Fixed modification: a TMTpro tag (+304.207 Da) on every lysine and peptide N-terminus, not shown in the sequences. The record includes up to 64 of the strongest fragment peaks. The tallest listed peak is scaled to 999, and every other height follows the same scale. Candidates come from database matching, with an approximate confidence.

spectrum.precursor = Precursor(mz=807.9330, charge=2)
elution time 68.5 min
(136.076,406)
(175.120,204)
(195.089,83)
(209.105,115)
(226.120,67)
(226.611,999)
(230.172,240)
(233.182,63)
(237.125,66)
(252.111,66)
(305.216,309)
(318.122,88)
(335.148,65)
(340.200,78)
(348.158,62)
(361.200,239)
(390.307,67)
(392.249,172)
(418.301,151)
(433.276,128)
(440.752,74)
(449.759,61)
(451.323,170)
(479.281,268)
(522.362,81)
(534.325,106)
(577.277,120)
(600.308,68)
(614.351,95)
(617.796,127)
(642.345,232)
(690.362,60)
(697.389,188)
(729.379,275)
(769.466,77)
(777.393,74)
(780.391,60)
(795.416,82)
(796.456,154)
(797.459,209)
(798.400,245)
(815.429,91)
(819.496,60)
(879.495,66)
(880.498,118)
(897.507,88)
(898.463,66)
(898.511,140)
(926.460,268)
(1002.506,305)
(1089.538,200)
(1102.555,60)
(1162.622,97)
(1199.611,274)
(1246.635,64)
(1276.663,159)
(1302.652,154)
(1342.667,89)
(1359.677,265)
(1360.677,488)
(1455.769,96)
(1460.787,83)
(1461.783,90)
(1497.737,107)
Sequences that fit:
1. QTYVTYTNHAI (90%)
Modified residues: only the fixed ones
Elemental formula: C67[13C]7H112N16[15N]2O22
Calculated monoisotopic mass: 1613.8374 Da
Precursor mass error: +8.7 ppm
Intensity explained: 15%
Backbone bonds with an ion: 6 of 10
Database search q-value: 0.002
Protein: Metabotropic glutamate receptor 4 (Grm4, Q68EF4)
Organism: Mus musculus
Residues whose order the peaks leave open: Y6-N8, H9-I11
Marked peaks: 136.076 [imm(Y)], 305.216 [intact tag], 340.200 [y3], 433.276 [b1], 534.325 [b2], 697.389 [b3], 796.456 [b4], 879.495 [b5-H2O], 897.507 [b5]

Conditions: The material is from Mus musculus. Recorded for this sample: run type: fraction series; material: neocortex; fraction: basic pH fraction 64. Enzyme used for proteolysis: trypsin. MS/MS on Orbitrap Exploris 480, fragmentation by HCD.